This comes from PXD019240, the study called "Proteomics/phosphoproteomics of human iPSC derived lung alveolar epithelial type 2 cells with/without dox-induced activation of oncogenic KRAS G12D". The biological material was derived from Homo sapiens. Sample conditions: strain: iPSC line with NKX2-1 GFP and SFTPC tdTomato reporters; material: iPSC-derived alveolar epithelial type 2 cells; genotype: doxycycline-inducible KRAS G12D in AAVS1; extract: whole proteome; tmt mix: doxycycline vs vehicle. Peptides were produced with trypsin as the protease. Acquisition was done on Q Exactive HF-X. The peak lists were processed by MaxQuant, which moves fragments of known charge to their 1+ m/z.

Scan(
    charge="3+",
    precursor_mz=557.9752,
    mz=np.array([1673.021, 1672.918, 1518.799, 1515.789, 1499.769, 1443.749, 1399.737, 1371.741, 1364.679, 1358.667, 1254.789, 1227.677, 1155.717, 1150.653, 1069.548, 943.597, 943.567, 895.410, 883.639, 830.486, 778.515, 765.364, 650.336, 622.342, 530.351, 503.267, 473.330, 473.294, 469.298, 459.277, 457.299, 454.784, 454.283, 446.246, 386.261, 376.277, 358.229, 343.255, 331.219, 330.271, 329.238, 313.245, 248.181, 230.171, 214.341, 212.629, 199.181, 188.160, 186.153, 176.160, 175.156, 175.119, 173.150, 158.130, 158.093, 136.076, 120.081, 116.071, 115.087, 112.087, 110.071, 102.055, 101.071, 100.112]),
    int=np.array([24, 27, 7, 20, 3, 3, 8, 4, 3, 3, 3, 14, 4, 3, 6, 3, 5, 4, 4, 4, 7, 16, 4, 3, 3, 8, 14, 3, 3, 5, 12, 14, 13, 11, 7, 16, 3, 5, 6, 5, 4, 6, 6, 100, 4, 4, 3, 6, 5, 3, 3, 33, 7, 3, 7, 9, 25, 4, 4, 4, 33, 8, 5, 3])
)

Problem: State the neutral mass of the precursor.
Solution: 1670.904 Da = 3 × (m/z − 1.00728).

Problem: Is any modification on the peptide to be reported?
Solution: Yes. To be listed: a TMT 6/10/11-plex tag on the N-terminus and a TMT 6/10/11-plex tag on K8.

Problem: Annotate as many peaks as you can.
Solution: 175.119 y1 | 778.515 y4 | 454.283 y5++ | 331.219 b1 | 446.246 b2 | 503.267 b3 | 650.336 b4 | 765.364 b5 | 158.093 y1-NH3 | 622.342 a4 | 102.055 immonium E | 112.087 immonium R-NH3 | 120.081 immonium F | 230.171 whole tag | 454.784 y5++ M+1

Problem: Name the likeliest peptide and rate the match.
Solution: [TMT6plex]-TDGFDEFK[TMT6plex]VR (firm)

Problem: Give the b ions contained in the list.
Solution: b1, b2, b3, b4 and b5.

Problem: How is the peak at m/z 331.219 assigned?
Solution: The signal at m/z 331.219 corresponds to b1, namely the first residue (T), charge 1+.